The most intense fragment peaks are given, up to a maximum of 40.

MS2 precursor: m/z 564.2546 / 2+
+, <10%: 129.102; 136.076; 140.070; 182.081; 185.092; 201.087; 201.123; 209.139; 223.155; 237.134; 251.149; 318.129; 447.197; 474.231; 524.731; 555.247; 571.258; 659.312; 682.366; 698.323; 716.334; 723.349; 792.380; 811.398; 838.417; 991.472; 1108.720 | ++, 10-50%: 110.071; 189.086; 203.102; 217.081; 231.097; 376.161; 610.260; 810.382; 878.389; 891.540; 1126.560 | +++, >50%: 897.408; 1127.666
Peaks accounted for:
182.08: y1 +Y
376.16: y3 +HG
447.20: y4 +A
610.26: y5 +Y
723.35: y6 +L
810.38: y7 +S
897.41: y8 +S
231.10: b2 +TE
318.13: b3 +S
203.10: a2
555.25: parent-H2O^2
189.09: int(ES-CO)
201.12: int(SL)
217.08: int(ES)
110.07: imm(H)
136.08: imm(Y)
First choice: TESSLYAHGY
P(correct): 99%
Mods: none
Chemical formula: C50H70N12O18
Bonds covered: 7 of 9
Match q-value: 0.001
From protein: RNA-binding protein 10 (RBM10, P98175)
Residues whose order the peaks leave open: T1-E2, H8-G9

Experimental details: organism=Homo sapiens. Conditions of this sample: strain: C8166; material: T cell line cells; treatment: HIV-1 IIIB infection; extract: HLA class I-bound peptides (W6/32 immunoprecipitation). There was no protease digestion in this experiment. What were the spectra measured on? Orbitrap Fusion Lumos.